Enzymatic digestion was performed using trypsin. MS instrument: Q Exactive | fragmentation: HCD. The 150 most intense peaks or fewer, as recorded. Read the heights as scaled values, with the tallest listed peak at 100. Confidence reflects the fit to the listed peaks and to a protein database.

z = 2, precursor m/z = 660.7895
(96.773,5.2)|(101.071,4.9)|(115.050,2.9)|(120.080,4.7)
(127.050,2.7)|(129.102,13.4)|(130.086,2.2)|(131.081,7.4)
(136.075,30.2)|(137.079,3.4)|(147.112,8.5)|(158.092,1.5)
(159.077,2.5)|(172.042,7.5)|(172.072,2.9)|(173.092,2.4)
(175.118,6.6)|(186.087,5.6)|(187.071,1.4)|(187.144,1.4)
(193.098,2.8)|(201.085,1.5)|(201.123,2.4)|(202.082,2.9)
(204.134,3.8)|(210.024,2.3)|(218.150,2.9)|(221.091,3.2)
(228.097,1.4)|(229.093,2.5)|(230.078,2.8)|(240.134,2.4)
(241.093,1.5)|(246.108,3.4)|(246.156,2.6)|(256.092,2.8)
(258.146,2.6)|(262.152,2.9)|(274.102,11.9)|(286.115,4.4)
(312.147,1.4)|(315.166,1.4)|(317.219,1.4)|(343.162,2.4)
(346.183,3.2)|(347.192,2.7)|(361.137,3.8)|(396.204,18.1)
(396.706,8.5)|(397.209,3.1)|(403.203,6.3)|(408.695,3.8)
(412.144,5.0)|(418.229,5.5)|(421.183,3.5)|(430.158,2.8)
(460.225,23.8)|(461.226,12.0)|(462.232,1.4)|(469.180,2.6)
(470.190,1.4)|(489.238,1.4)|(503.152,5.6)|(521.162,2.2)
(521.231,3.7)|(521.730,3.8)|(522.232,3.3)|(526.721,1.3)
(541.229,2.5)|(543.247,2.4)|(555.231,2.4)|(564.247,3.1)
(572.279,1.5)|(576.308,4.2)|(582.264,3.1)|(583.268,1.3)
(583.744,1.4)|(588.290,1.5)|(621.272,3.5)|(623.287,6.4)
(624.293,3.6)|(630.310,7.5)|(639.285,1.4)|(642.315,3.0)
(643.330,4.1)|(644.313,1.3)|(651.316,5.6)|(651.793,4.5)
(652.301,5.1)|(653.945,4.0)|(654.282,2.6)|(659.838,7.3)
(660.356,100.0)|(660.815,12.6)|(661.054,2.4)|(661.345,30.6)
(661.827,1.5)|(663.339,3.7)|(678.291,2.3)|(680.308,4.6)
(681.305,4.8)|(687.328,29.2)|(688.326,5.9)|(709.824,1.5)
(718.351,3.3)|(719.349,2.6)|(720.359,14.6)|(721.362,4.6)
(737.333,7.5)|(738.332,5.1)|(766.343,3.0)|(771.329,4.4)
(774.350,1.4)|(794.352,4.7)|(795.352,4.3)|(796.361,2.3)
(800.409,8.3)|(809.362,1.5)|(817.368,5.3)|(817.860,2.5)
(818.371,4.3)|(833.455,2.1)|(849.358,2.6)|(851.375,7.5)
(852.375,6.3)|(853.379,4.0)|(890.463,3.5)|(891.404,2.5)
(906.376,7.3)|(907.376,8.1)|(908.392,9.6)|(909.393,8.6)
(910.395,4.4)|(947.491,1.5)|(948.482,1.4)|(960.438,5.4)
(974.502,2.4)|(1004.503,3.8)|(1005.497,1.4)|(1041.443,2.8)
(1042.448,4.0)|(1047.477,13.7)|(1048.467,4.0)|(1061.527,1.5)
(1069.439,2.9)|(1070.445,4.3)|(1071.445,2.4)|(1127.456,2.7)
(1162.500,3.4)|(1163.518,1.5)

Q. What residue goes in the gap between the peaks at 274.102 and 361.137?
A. Between the peaks lies a gap of 87.035, matching serine (S), for which the residue mass is 87.032.

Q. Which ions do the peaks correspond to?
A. y1-H2O (129.102), y1-NH3 (130.086), a1 (131.081), y1 (147.112), b1 (159.077), y2-NH3 (201.123), y2 (218.150), a2 (246.108), b2-H2O (256.092), b2 (274.102), y3 (347.192), b3 (361.137), y4 (418.229), b4-H2O (503.152), b4 (521.162), y6 (630.310), prec-H2O²⁺ (651.793), y7 (687.328), y7+i (688.326), y8 (800.409), y9 (960.438), y10 (1047.477), y11 (1162.500)

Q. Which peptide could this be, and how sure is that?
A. [+57.0215]-TDSC[+57.0215]IGPDAEAK, 85%

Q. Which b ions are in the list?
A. b1, b2, b3 and b4.